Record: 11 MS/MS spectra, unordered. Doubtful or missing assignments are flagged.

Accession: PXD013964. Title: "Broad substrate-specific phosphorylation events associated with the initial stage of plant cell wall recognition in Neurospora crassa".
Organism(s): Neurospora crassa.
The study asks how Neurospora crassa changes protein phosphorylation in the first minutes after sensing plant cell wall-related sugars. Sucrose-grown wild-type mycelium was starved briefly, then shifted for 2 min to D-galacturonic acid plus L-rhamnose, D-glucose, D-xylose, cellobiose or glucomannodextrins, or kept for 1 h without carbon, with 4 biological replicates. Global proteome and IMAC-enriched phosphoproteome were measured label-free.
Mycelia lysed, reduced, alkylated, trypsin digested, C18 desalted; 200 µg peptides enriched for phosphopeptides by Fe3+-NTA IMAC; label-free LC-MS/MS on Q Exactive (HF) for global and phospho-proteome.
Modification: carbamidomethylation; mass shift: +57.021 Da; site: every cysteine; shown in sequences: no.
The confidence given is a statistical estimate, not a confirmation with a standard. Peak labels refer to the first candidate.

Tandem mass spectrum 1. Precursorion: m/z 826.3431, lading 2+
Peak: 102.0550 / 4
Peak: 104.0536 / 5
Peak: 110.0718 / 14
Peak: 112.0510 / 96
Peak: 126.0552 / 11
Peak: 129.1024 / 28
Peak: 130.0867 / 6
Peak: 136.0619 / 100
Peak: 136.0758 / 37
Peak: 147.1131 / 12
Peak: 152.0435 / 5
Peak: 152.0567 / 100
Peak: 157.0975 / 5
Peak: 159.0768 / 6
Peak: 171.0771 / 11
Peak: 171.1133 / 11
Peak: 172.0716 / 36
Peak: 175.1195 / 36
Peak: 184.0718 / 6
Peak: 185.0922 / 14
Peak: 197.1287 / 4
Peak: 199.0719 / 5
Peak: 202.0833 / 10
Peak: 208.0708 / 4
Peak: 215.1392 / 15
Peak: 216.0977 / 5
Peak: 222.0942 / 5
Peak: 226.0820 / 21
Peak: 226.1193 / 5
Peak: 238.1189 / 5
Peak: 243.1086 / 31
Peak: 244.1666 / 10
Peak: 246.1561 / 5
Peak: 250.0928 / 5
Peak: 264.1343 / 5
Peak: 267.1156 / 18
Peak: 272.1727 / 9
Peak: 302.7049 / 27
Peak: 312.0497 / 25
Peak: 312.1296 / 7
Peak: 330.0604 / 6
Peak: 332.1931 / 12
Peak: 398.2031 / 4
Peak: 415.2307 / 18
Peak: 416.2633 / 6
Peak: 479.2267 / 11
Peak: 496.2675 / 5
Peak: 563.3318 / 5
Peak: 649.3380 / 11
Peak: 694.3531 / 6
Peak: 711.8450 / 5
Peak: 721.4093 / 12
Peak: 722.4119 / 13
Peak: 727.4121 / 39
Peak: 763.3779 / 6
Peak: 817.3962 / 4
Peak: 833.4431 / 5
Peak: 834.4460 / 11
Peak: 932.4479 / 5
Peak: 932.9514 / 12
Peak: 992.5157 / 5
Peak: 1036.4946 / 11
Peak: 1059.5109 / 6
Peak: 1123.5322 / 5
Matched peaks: 147.1131 y1 +K, 332.1931 y3 +GQ, 479.2267 y4 +M(+15.99), 649.3380 y6 +GI, 763.3779 y7 +N, 172.0716 b2 +NG, 243.1086 b3 +A, 129.1024 y1-H2O, 130.0867 y1-NH3, 415.2307 y4-CH4SO, 1036.4946 y10-H3PO4, 226.0820 b3-NH3, 312.1296 b4-H2O, 104.0536 immonium M
Suggested sequence: NGASTSGS(+79.97)FNGIM(+15.99)GQK (prob. 0.50); or NGASTS(+79.97)GSFNGIM(+15.99)GQK (prob. 0.30); or NGAS(+79.97)TSGSFNGIM(+15.99)GQK (prob. 0.10); or NGAST(+79.97)SGSFNGIM(+15.99)GQK (prob. 0.05)

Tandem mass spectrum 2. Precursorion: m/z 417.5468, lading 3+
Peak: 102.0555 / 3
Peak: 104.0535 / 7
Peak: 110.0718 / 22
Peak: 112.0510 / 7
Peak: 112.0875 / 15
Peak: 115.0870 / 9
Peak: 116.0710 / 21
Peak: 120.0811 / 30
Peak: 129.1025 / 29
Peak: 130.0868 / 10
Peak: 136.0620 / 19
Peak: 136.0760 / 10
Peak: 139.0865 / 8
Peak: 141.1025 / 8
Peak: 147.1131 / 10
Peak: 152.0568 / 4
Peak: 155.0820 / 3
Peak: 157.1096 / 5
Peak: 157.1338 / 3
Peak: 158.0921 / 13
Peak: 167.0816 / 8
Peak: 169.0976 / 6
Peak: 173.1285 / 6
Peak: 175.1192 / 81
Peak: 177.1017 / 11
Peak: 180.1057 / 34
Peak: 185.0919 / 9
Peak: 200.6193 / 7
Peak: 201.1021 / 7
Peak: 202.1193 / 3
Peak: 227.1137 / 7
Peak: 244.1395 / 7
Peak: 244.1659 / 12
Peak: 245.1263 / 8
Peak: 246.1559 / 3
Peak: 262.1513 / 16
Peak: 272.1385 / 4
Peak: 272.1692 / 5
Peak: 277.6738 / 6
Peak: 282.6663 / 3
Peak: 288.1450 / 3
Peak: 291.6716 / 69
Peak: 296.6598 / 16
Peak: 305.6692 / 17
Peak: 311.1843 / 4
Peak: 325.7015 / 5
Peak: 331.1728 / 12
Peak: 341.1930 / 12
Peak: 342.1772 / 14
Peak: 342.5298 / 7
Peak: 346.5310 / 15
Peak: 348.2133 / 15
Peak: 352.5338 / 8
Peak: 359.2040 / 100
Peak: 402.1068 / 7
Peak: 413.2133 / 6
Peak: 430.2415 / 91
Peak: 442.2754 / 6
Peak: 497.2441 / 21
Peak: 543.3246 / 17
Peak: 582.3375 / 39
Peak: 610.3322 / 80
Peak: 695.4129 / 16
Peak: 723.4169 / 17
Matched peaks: 175.1192 y1 +R, 262.1513 y2 +S, 359.2040 y3 +P, 180.1057 y3(2+), 430.2415 y4 +A, 543.3246 y5 +I, 272.1692 y5(2+), 244.1395 b2 +SR, 331.1728 b3 +S, 157.1096 y1-H2O, 158.0921 y1-NH3, 245.1263 y2-NH3, 341.1930 y3-H2O, 342.1772 y3-NH3, 413.2133 y4-NH3, 227.1137 b2-NH3, 497.2441 b5-H3PO4, 610.3322 b6-H3PO4, 305.6692 b6-H3PO4(2+), 723.4169 b7-H3PO4, 141.1025 internal-AP-CO, 167.0816 internal-SP-H2O, 169.0976 internal-AP, 185.0919 internal-SP, 112.0875 immonium R-NH3
Suggested sequence: SRSPS(+79.97)LIAPSR (prob. 0.90); or SRS(+79.97)PSLIAPSR (prob. 0.10)

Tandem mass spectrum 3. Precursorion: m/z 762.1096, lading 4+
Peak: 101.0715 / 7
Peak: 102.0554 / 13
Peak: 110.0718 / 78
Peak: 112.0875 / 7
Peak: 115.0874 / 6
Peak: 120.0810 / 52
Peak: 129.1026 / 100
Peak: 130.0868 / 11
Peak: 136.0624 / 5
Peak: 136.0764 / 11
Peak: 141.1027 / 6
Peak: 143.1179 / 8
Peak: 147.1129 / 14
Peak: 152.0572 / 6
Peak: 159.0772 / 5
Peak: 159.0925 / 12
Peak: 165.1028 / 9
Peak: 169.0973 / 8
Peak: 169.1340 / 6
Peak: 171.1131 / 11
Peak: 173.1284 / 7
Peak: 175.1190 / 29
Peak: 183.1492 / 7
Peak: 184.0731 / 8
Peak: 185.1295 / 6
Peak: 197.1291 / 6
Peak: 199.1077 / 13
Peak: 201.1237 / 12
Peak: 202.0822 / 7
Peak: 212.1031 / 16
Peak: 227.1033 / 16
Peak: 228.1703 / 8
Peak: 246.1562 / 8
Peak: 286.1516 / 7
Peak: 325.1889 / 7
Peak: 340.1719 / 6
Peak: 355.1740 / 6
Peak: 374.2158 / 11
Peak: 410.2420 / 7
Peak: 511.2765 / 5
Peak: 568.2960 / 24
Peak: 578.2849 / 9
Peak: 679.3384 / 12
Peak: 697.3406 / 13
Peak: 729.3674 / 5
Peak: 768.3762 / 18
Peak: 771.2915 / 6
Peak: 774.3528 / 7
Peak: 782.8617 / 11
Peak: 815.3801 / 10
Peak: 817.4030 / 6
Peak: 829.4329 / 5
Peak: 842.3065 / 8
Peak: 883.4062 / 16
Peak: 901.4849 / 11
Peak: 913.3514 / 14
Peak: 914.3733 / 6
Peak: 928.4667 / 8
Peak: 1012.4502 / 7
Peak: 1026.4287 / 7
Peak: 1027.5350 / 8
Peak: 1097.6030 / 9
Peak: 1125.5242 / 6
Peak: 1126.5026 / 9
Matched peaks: 175.1190 y1 +R, 246.1562 y2 +A, 374.2158 y3 +Q, 511.2765 y4 +H, 568.2960 y5 +G, 697.3406 y6 +E, 768.3762 y7 +A, 883.4062 y8 +D, 1012.4502 y9 +E, 1126.5026 y10 +N, 782.8617 y14(2+), 286.1516 b2 +RE, 771.2915 b6, 842.3065 b7 +A, 913.3514 b8 +A, 1026.4287 b9 +I, 1125.5242 b10 +V, 679.3384 y6-H2O, 340.1719 y6-H2O(2+), 774.3528 y14-NH3(2+), 355.1740 b3-H3PO4, 928.4667 b9-H3PO4, 1027.5350 b10-H3PO4, 185.1295 internal-AI, 199.1077 internal-PE-CO, 212.1031 internal-PN, 227.1033 internal-PE, 228.1703 internal-VK, 325.1889 internal-PNL, 101.0715 immonium Q, 102.0554 immonium E, 110.0718 immonium H, 112.0875 immonium R-NH3, 120.0810 immonium F
Suggested sequence: RES(+79.97)FNGAAIVKPEPNLNNEDAEGHQAR isolated at M+2 (prob. 0.99)

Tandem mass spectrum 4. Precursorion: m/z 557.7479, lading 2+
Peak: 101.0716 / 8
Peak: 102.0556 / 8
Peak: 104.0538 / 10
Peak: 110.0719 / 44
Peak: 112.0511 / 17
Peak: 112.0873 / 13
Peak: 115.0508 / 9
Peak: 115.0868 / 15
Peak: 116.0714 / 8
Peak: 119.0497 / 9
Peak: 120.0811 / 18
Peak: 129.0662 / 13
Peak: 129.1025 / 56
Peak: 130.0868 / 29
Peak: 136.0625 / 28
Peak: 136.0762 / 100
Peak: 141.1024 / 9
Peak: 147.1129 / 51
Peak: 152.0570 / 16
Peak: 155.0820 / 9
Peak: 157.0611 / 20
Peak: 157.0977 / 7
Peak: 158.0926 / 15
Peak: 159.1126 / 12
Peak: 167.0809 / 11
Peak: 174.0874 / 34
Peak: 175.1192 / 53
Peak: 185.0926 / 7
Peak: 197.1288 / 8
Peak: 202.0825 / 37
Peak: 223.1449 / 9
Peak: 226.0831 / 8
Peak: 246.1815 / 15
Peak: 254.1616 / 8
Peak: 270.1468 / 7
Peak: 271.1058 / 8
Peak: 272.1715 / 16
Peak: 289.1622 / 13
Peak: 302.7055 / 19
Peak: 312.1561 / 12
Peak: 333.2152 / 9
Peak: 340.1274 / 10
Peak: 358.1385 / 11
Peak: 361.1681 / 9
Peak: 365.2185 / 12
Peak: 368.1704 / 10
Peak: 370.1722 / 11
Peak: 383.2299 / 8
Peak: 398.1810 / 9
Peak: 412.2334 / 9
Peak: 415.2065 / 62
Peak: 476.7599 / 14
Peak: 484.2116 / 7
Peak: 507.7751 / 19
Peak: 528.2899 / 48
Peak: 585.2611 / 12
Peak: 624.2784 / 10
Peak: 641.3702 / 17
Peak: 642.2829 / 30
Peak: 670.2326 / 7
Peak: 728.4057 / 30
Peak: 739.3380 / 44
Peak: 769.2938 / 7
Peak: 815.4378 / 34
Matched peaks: 175.1192 y1 +R, 289.1622 y3 +GG, 202.0825 b2 +NS, 158.0926 y1-NH3, 415.2065 y5-H3PO4, 528.2899 y6-H3PO4, 641.3702 y7-H3PO4, 728.4057 y8-H3PO4, 815.4378 y9-H3PO4, 271.1058 b3-H2O, 358.1385 b4-H2O, 174.0874 a2, 112.0873 immonium R-NH3
Suggested sequence: NSSSLLGS(+79.97)GGR (prob. 0.99)

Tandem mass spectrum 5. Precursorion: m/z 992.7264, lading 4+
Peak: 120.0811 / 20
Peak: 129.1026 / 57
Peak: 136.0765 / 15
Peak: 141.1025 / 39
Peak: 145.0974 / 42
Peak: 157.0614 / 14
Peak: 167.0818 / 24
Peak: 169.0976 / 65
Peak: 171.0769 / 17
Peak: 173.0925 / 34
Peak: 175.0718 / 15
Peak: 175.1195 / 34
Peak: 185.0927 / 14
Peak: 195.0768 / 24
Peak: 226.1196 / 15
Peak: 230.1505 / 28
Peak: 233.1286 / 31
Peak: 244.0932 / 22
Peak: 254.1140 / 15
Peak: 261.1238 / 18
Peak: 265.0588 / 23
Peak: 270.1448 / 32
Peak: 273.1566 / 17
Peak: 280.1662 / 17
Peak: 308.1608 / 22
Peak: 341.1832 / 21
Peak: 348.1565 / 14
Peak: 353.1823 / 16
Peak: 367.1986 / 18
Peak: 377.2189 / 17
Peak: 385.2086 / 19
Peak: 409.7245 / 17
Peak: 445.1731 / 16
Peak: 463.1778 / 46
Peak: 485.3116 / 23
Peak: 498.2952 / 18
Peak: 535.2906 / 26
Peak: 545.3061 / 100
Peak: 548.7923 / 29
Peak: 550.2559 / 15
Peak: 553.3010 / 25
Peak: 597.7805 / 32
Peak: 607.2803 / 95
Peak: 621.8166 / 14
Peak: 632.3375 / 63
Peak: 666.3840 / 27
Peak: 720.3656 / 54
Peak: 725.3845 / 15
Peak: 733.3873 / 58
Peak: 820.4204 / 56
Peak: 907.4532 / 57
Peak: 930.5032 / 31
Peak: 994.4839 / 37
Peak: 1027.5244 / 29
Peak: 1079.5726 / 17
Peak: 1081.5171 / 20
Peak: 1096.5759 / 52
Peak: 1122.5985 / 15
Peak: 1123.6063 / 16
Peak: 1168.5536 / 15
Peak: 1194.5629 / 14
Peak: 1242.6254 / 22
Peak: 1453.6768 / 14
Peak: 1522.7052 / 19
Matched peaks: none
Suggested sequence: unassigned

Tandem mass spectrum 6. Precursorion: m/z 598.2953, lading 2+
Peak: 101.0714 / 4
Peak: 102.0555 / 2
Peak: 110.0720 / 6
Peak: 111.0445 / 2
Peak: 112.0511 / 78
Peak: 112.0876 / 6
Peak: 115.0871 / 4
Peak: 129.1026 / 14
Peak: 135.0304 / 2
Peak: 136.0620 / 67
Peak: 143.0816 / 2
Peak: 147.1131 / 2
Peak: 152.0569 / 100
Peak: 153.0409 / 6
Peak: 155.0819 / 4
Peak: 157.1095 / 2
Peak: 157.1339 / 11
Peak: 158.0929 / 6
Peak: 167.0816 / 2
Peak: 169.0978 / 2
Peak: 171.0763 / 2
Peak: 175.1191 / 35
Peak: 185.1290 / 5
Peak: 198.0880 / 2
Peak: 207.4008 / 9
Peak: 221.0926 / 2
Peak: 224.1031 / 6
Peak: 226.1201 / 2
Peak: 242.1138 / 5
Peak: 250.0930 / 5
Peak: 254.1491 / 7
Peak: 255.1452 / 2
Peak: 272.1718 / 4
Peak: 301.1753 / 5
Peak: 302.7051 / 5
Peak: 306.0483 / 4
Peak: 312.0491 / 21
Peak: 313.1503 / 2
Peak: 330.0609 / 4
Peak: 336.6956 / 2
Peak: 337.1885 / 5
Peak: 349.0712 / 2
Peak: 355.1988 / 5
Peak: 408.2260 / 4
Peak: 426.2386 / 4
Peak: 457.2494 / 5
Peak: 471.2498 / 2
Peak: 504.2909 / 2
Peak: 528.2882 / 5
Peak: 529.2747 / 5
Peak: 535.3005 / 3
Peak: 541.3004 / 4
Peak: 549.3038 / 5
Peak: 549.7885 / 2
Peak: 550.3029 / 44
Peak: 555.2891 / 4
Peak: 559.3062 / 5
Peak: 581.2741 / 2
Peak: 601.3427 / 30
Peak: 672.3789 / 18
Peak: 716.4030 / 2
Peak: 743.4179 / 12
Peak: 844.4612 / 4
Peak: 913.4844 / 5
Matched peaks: 175.1191 y1 +R, 504.2909 y4 +SNK, 601.3427 y5 +P, 301.1753 y5(2+), 672.3789 y6 +A, 336.6956 y6(2+), 743.4179 y7 +A, 844.4612 y8 +T, 185.1290 b2 +AL, 157.1095 y1-H2O, 158.0929 y1-NH3, 913.4844 y9-H3PO4, 457.2494 y9-H3PO4(2+), 254.1491 b3-H3PO4, 355.1988 b4-H3PO4, 426.2386 b5-H3PO4, 157.1339 a2, 549.3038 precursor-H3PO4(2+), 112.0876 immonium R-NH3
Suggested sequence: ALS(+79.97)TAAPSNKR (prob. 0.95)

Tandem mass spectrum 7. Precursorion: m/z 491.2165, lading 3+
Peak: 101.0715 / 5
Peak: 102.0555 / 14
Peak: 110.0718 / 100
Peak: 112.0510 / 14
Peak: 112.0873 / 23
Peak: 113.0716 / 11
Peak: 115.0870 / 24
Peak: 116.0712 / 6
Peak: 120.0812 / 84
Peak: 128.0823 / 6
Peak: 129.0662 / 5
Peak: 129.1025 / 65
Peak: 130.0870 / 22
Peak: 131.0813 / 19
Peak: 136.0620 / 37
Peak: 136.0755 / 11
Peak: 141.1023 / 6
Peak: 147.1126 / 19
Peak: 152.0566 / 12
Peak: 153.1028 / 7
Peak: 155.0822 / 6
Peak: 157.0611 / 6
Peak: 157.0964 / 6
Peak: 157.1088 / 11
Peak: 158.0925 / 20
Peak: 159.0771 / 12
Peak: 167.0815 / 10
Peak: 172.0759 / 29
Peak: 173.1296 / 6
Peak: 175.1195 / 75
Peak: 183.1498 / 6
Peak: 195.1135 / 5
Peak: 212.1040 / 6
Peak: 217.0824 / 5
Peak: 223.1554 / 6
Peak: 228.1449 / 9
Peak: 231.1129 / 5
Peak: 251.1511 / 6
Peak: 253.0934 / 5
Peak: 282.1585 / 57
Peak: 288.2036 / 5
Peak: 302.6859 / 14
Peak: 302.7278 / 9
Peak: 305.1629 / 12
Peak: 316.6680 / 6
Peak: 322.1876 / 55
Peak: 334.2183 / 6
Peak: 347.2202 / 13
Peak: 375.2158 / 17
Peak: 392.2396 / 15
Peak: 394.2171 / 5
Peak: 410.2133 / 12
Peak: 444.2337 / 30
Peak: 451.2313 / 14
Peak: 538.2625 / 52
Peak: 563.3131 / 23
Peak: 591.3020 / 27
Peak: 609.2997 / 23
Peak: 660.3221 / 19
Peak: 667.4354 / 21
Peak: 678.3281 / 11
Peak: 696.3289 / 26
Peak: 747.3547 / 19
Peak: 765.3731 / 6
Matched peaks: 175.1195 y1 +R, 322.1876 y2 +F, 451.2313 y3 +E, 538.2625 y4 +S, 609.2997 y5 +A, 696.3289 y6 +S, 228.1449 b2 +RA, 375.2158 b3 +F, 157.1088 y1-H2O, 158.0925 y1-NH3, 444.2337 b4-H3PO4, 591.3020 b5-H3PO4, 678.3281 b6-H3PO4, 765.3731 b7-H3PO4, 347.2202 a3, 102.0555 immonium E, 112.0873 immonium R-NH3, 120.0812 immonium F
Suggested sequence: RAFS(+79.97)FSSASEFR (prob. 0.95)

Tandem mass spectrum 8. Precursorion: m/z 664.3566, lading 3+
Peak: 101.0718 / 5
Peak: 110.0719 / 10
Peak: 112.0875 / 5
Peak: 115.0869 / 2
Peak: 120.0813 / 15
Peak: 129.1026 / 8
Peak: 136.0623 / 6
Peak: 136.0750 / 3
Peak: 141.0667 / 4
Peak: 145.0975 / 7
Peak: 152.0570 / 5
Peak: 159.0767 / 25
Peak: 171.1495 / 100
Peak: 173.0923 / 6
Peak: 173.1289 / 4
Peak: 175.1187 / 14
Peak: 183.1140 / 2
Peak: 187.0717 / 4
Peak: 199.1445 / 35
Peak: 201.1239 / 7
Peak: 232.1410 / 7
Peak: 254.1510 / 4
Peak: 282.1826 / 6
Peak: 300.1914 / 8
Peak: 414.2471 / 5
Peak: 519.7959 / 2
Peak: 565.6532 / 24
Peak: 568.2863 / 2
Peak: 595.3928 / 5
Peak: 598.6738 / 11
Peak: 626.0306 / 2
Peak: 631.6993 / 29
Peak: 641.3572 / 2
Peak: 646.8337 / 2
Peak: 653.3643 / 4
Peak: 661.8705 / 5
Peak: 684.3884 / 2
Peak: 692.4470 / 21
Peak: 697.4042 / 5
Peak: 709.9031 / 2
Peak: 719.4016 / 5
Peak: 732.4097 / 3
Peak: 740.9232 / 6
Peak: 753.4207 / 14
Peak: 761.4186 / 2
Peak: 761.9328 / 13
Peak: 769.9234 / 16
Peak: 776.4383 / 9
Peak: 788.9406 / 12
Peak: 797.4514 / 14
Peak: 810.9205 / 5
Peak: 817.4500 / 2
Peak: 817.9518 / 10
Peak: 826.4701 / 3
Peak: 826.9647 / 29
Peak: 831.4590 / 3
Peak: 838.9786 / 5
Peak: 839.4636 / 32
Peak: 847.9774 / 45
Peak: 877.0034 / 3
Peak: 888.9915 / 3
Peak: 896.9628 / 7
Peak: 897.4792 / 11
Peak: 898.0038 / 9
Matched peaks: 175.1187 y1 +R, 232.1410 y2 +G, 646.8337 y11(2+), 810.9205 y14(2+) +SIQ, 896.9628 y16(2+) +TA, 199.1445 b2 +VV, 300.1914 b3 +T, 414.2471 y4-H3PO4, 519.7959 y10-H3PO4(2+), 661.8705 y12-H3PO4(2+), 761.9328 y14-H3PO4(2+), 797.4514 y15-H3PO4(2+), 847.9774 y16-H3PO4(2+), 282.1826 b3-H2O, 653.3643 b13-H2O(2+), 171.1495 a2, 631.6993 precursor-H3PO4(3+), 141.0667 internal-AS-H2O, 145.0975 internal-TA-CO, 159.0767 internal-AS, 173.0923 internal-TA, 173.1289 internal-VT-CO, 183.1140 internal-VT-H2O, 201.1239 internal-VT, 101.0718 immonium Q, 112.0875 immonium R-NH3, 897.4792 y16(2+)+i
Suggested sequence: VVTASIQRPNLSGRLS(+79.97)GR (prob. 0.60); or VVTASIQRPNLS(+79.97)GRLSGR (prob. 0.35)

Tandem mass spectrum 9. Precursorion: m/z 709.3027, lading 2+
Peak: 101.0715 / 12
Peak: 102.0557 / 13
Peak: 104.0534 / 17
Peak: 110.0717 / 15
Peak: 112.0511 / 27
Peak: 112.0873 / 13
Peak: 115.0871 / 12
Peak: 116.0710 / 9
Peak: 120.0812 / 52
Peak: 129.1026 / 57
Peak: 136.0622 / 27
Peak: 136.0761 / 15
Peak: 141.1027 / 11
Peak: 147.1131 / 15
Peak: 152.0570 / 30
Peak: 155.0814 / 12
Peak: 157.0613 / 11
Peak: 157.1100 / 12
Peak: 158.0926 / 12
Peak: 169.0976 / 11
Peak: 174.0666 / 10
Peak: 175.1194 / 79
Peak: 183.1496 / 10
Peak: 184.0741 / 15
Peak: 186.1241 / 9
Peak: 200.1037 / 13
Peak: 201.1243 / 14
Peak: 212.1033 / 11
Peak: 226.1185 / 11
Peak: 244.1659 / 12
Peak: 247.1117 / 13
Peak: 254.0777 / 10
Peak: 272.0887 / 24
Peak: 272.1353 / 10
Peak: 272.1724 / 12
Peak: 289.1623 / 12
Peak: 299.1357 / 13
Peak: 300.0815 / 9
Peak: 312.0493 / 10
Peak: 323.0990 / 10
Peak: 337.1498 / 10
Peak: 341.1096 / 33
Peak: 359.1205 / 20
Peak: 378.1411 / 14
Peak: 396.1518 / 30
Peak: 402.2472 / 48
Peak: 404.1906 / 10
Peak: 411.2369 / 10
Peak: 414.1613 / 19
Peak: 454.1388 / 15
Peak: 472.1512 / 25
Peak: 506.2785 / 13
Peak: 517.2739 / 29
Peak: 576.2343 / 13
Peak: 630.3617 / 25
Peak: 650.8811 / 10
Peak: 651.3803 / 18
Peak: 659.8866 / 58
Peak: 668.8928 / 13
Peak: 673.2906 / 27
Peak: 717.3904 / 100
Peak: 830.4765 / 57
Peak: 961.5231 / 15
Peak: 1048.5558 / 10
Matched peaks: 175.1194 y1 +R, 289.1623 y2 +N, 402.2472 y3 +L, 517.2739 y4 +D, 630.3617 y5 +I, 717.3904 y6 +S, 830.4765 y7 +L, 961.5231 y8 +M, 1048.5558 y9 +S, 157.1100 y1-H2O, 158.0926 y1-NH3, 272.1353 y2-NH3, 157.0613 b2-H3PO4, 272.0887 b3-H3PO4, 359.1205 b4-H3PO4, 104.0534 immonium M, 112.0873 immonium R-NH3
Suggested sequence: SS(+79.97)DSMLSIDLNR (prob. 0.65); or S(+79.97)SDSMLSIDLNR (prob. 0.30)

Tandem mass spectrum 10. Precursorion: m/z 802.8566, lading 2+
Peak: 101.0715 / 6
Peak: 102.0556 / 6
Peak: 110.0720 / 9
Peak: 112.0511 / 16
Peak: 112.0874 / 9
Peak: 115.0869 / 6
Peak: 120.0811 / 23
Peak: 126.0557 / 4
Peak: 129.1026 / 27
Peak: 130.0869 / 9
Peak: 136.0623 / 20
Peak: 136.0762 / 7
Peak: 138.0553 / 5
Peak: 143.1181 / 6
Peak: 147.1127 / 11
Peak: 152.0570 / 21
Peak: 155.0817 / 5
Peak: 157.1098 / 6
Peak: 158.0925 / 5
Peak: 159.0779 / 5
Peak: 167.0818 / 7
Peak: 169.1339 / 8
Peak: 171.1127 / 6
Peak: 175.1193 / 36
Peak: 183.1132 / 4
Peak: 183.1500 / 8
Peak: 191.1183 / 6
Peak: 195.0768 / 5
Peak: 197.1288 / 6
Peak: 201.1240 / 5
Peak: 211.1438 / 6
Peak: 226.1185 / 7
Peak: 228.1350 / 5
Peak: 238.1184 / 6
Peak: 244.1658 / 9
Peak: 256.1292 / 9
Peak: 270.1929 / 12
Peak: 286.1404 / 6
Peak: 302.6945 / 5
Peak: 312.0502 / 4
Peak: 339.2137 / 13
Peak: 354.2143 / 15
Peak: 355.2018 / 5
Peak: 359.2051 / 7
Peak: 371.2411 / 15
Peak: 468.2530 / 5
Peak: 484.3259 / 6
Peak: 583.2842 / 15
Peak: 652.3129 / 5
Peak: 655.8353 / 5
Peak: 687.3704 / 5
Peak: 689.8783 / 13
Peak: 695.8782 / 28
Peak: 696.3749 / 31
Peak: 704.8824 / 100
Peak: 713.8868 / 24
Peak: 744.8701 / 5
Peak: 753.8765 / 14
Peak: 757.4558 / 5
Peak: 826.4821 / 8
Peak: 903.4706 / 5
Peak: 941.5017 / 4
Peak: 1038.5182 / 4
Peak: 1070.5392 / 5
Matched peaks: 175.1193 y1 +R, 371.2411 y3 +PV, 484.3259 y4 +L, 757.4558 y7 +VSS, 270.1929 b2 +RL, 157.1098 y1-H2O, 158.0925 y1-NH3, 354.2143 y3-NH3, 826.4821 y8-H3PO4, 941.5017 y9-H3PO4, 339.2137 b3-H3PO4, 468.2530 b4-H3PO4, 583.2842 b5-H3PO4, 753.8765 precursor-H3PO4(2+), 102.0556 immonium E, 112.0874 immonium R-NH3
Suggested sequence: RLS(+79.97)EDS(+79.97)VSSLPVR (prob. 0.80); or RLS(+79.97)EDSVSS(+79.97)LPVR (prob. 0.10); or RLS(+79.97)EDSVS(+79.97)SLPVR (prob. 0.10)

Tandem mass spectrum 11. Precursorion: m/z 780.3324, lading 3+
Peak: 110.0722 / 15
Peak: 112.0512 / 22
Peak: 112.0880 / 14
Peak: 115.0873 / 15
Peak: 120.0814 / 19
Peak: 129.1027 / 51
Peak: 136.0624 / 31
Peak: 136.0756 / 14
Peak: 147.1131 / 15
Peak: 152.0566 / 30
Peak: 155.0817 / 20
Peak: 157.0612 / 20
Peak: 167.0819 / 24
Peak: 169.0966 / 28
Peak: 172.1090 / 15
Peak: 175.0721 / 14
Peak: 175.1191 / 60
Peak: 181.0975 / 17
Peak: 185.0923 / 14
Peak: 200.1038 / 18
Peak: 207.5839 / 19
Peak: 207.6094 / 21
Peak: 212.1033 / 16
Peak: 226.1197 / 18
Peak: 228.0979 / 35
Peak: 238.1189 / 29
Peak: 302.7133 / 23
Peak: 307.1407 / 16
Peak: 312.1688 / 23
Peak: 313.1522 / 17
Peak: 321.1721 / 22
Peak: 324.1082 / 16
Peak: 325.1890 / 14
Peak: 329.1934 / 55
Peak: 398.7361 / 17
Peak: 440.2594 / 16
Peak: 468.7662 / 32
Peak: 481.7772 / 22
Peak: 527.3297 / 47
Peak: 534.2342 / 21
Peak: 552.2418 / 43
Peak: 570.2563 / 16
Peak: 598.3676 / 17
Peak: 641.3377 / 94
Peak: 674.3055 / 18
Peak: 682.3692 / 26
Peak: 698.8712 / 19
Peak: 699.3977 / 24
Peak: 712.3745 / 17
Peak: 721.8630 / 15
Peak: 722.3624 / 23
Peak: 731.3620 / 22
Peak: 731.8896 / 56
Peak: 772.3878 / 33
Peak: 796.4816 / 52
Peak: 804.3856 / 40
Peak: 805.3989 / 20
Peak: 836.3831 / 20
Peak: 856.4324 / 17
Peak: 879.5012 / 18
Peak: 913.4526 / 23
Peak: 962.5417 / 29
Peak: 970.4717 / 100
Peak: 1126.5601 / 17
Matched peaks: none
Suggested sequence: unknown